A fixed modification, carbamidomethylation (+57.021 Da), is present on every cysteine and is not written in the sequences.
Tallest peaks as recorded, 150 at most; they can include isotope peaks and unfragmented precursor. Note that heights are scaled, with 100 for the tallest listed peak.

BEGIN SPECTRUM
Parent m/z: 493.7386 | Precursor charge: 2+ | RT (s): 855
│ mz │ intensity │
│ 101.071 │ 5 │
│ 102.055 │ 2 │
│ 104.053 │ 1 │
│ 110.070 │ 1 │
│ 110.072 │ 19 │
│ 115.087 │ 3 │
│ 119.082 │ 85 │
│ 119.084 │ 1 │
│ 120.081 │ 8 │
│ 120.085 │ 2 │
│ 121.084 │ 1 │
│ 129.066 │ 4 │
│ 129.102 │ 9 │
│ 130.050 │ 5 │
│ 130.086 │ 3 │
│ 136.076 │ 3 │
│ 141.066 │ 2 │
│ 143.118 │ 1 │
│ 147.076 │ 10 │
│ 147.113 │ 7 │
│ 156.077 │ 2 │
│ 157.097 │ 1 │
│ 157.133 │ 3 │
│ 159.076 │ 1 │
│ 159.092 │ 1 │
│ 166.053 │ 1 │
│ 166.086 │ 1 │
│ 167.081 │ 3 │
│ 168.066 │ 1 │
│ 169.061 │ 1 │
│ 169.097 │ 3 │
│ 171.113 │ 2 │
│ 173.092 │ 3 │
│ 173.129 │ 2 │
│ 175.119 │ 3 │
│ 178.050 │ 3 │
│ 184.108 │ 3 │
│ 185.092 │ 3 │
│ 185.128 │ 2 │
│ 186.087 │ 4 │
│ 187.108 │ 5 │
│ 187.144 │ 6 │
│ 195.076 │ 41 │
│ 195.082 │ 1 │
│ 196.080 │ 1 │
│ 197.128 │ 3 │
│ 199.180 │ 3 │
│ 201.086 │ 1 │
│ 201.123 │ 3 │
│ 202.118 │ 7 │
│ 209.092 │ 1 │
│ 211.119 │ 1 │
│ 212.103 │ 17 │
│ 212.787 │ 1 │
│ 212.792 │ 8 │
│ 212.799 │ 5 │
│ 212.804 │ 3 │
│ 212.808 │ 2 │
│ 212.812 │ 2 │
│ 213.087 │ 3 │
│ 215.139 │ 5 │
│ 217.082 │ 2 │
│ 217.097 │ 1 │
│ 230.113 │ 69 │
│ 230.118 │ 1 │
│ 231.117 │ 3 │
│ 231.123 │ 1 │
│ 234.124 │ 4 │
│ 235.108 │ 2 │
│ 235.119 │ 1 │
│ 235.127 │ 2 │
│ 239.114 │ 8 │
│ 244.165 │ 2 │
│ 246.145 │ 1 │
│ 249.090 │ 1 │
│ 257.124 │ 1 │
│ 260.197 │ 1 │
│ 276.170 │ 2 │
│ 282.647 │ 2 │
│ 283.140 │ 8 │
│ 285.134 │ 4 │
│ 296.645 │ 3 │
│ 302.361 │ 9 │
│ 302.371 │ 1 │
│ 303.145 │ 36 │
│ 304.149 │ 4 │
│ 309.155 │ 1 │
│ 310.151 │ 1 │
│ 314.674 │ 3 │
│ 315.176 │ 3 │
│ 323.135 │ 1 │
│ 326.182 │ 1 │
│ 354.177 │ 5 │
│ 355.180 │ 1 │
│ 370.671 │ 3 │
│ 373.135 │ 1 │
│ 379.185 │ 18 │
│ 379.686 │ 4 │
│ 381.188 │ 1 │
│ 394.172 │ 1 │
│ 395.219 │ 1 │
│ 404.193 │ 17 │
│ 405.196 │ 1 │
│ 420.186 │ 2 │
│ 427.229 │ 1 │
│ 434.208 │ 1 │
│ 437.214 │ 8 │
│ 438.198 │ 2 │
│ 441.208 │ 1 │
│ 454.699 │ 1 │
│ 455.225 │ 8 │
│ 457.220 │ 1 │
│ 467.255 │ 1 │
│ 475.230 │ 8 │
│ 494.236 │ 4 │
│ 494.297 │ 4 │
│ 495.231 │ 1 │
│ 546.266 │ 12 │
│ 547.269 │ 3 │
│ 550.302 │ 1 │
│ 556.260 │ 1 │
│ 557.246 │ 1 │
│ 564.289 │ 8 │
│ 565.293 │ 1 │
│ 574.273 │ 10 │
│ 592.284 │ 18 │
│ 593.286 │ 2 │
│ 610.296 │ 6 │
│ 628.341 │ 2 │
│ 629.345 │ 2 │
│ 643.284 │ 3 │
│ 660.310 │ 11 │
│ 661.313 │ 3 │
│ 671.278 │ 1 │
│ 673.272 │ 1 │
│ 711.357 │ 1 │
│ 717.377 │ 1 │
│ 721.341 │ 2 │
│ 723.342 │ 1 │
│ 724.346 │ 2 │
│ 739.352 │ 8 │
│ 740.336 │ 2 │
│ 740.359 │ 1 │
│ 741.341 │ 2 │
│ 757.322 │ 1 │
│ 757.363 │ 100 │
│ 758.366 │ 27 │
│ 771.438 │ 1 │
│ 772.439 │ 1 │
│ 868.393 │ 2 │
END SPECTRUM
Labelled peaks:
ion	m/z
y1	166.086
y2	303.145
y3	404.193
y4	475.230
y5	546.266
y6	660.310
y7	757.363
y7^2	379.185
b2	230.113
b4	441.208
y2-18	285.134
y4-18	457.220
y6-17	643.284
y7-18	739.352
y7-17	740.336
y7-17^2	370.671
y8-17	868.393
y8-18^2	434.208
b2-18	212.103
b2-17	213.087
b3-18	309.155
a2	202.118
AT internal	173.092
NA internal	186.087
TH-28 internal	211.119
TH internal	239.114
NAA internal	257.124
PNA internal	283.140
ATH internal	310.151
PNAA internal	354.177
AATH internal	381.188
PNAAT internal	455.225
PNAATH internal	592.284
imm Q	101.071
imm H	110.072
imm F	120.081
imm F 13C	121.084
b2 13C	231.117
y2 13C	304.149
PNAA internal 13C	355.180
y7^2 13C	379.686
y3 13C	405.196
y5 13C	547.269
PNAATH internal 13C	593.286
y6 13C	661.313
y7-18 13C	740.359
y7-17 13C	741.341
y7 13C	758.366
Top hit: TQPNAATHF
Confidence in the match: 99%
Elemental formula: C43H63N13O14 | Monoisotopic mass: 985.4617 Da | Precursor mass error: +0.9 ppm | Matched intensity: 56% | Bond coverage: 7 of 8 | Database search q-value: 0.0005 | Measured neutral mass: 985.463 Da | Specificity: one end was not made by the enzyme | Residues the ladder does not order: T1-Q2

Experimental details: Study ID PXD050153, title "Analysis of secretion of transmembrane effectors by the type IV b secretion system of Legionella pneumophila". Biological source: Legionella pneumophila. The proteins had been digested by trypsin. Acquisition: HCD on Q Exactive.